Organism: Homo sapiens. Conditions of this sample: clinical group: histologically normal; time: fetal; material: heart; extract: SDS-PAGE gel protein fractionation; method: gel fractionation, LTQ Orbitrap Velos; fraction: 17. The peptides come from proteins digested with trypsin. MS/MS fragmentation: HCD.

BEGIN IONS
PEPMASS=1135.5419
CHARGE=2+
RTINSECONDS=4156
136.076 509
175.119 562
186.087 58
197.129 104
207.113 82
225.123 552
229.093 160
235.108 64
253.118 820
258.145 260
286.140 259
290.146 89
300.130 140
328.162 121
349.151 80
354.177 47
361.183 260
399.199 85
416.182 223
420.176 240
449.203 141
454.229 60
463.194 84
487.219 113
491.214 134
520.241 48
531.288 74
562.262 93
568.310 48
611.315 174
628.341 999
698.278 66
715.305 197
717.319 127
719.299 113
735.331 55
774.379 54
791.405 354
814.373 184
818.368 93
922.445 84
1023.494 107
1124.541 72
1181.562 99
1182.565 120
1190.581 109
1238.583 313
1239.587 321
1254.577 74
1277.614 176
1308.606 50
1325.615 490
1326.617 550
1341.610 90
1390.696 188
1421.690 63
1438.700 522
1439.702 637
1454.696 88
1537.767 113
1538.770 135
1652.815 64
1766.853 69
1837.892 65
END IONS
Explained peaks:
y1 175.119
y2 290.146
y3 361.183
y5 531.288
y6 628.341
y7 791.405
y8 922.445
y9 1023.494
y10 1124.541
y11 1181.562
y12 1238.583
y13 1325.615
y14 1438.700
y15 1537.767
y6-NH3 611.315
y7-NH3 774.379
b2-H2O 253.118
b3-H2O 416.182
b4-H2O 487.219
b6-H2O 715.305
b7-H2O 814.373
int(AN) 186.087
int(YA-CO) 207.113
int(NN) 229.093
int(YA) 235.108
int(LSG) 258.145
int(ANN) 300.130
int(NNV) 328.162
int(YAN) 349.151
int(ANNV) 399.199
int(PGIAD) 454.229
int(YANN) 463.194
Y immonium 136.076
y11 M+1 1182.565
y12 M+1 1239.587
y13 M+1 1326.617
y14 M+1 1439.702
y15 M+1 1538.770
Ranked matches:
  (+42.01)-DLYANNVLSGGTTMYPGIADR: very strong
Modified residues: acetylation on the N-terminus; Neutral mass: 2269.069 Da; Order not fixed by the main ion series: D1-N6, G17-I18